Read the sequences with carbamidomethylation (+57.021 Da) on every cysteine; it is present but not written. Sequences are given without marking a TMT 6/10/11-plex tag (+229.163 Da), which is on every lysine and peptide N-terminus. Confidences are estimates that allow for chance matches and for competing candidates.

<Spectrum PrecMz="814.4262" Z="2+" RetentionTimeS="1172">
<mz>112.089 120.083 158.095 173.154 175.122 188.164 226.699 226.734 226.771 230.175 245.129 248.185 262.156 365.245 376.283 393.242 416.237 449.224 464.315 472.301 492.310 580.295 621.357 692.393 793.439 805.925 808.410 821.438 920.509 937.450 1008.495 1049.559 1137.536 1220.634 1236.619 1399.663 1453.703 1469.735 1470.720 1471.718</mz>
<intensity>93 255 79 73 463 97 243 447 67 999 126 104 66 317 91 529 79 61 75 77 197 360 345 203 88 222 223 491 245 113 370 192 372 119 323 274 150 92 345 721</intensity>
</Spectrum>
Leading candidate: YVEADELASM(+15.99)VR (99%)
Modified residues: oxidation on M10 | Formula: C67[13C]4H115N16[15N]O24S | Matched intensity: 43% | Backbone bonds with an ion: 7 of 11 | Observed mass: 1626.838 Da | Peptide ends: one end was not made by the enzyme | Residues whose order the peaks leave open: E6-L7, A8-V11
Ions assigned: 230.175 cleaved tag | 393.242 b(1) | 821.438 y(7) | 175.122 y(1) | 621.357 b(3) | 365.245 a(1) | 805.925 precursor-NH3²⁺ | 692.393 b(4) | 492.310 b(2) | 1049.559 b(7) | 112.089 imm R-NH3 | 158.095 y(1)-NH3 | 464.315 a(2)

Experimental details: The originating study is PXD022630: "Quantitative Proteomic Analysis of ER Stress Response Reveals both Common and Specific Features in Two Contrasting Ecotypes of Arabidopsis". Species of origin: Arabidopsis thaliana. The study compares the proteome response to endoplasmic reticulum stress, induced by tunicamycin, in seedlings of two Arabidopsis ecotypes (Col and Ler) differing in stress sensitivity, with a bzip28 bzip60 double mutant in the Col background as a further control. Untreated and treated seedlings were analysed in three biological replicates using TMT isobaric labelling, so each run holds a mix of conditions. Recorded for this sample: material: whole seedlings. Digested with trypsin. The measurements used Q Exactive as the mass spectrometer and HCD for fragmentation.